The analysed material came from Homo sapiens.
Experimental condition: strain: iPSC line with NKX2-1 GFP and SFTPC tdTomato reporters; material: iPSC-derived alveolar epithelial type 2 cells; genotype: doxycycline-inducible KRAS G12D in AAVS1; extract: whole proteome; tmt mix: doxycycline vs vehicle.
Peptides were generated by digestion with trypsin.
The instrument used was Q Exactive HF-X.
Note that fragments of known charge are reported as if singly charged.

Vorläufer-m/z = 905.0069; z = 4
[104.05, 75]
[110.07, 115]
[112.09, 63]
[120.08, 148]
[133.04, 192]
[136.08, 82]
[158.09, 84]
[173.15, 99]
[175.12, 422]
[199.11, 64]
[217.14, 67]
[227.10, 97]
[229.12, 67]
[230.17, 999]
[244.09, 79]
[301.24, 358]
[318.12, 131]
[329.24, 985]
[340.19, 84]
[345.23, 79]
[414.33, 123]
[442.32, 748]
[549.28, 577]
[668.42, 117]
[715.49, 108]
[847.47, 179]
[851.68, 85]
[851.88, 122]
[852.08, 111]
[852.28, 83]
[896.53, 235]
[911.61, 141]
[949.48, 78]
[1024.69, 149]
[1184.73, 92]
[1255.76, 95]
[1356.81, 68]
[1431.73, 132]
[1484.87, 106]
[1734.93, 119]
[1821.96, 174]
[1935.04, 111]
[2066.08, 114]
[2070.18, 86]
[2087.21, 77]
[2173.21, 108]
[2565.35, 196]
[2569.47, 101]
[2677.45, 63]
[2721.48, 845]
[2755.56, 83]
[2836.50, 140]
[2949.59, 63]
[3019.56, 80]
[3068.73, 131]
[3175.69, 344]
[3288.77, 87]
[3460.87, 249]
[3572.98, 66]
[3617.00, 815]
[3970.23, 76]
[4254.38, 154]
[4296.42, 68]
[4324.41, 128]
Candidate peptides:
#1 (tmt)-VIPELN(deam)GK(tmt)LTGMAFRVPTANVSVVDLTC(cam)R: 90%
PTMs: a TMT 6/10/11-plex tag on the N-terminus, deamidation on N6, a TMT 6/10/11-plex tag on K8 and carbamidomethylation on C28 | Calculated mass: 3615.9886 Da | Backbone bonds with an ion: 12 of 28 | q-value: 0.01 | Protein: Glyceraldehyde-3-phosphate dehydrogenase (GAPDH, P04406) | Protein positions: 220-248 | Species: Homo sapiens | Order taken from the database: P3-E4, G7-R15, P17-N20, V23-D25, L26-C28
Peak assignments: 230.17 intact tag, 329.24 b1, 2721.48 y23, 3617.00 precursor, 442.32 b2, 549.28 y4, 175.12 y1, 301.24 a1, 3175.69 y27, 896.53 b6, 133.04 immonium C(cam), 120.08 immonium F, 2836.50 y24, 1431.73 y13, 318.12 y2-NH3, 3068.73 b25, 414.33 a2, 668.42 b4, 2569.47 b20, 227.10 PE internal, 3288.77 y28, 2070.18 b15-NH3, 158.09 y1-NH3, 340.19 IPE internal, 2755.56 b22, 949.48 y8, 2087.21 b15, 104.05 immonium M, 229.12 LN(deam) internal, 199.11 PT internal, 112.09 immonium R-NH3, 2949.59 y25